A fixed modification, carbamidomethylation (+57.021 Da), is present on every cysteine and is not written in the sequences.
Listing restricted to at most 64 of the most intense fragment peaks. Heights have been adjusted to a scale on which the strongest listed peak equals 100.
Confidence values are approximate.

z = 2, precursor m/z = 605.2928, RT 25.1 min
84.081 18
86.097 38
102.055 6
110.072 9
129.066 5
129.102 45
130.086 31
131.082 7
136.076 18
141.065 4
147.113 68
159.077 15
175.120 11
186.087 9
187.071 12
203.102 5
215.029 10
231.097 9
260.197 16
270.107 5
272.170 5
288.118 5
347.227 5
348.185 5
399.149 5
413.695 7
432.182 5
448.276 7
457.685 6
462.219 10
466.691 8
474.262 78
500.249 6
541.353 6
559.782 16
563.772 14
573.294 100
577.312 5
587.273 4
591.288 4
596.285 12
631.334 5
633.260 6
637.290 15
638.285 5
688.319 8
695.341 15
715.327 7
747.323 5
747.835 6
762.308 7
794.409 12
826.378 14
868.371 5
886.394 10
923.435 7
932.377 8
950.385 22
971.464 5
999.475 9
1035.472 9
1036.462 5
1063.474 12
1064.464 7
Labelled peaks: 147.11 y1 +K | 260.20 y2 +I | 347.23 y3 +S | 448.28 y4 +T | 577.31 y5 +E | 474.26 y8^2+ +VRD | 633.26 b5 | 762.31 b6 +E | 432.18 b7^2+ +T | 950.39 b8 +S | 1063.47 b9 +I | 129.10 y1-H2O | 130.09 y1-NH3 | 886.39 b8-CH4SO | 932.38 b8-H2O | 466.69 b8-H2O^2+ | 999.48 b9-CH4SO | 1035.47 a9 | 573.29 precursor-CH4SO^2+ | 596.29 precursor-H2O^2+ | 500.25 internal-VRDE | 84.08 immonium K-NH3 | 86.10 immonium L/I | 102.06 immonium E
ID: M(+15.99)DVRDETSIK
Confidence: confident, 99%
Competing matches: n/a
Calculated mass: 1208.5707 Da
Explained intensity: 62%
Bonds covered: 6 of 9
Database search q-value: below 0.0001
Protein's organism: Ectocarpus siliculosus
Neutral mass: 1208.571 Da
Stretches of unproven order: M1-D2, V3-D5
Another precursor seems to contribute: GETEVTM(+15.99)VNSK (2+), giving 187.07 b2 | 288.12 b3 | 348.19 y3 | 695.34 y6 | 794.41 y7

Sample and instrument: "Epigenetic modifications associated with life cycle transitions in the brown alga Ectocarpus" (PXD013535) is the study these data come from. Sample source (organism): Ectocarpus siliculosus. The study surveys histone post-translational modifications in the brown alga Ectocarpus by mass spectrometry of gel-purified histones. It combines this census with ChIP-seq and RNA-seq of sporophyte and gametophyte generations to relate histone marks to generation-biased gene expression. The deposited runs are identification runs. Conditions of this sample: strain: Ec32; material: histones from isolated nuclei; extract: acid-extracted histones, SDS-PAGE gel band, protease digest. The peptides result from digestion with trypsin. Instrument used: Q Exactive HF-X. Fragmentation used: HCD.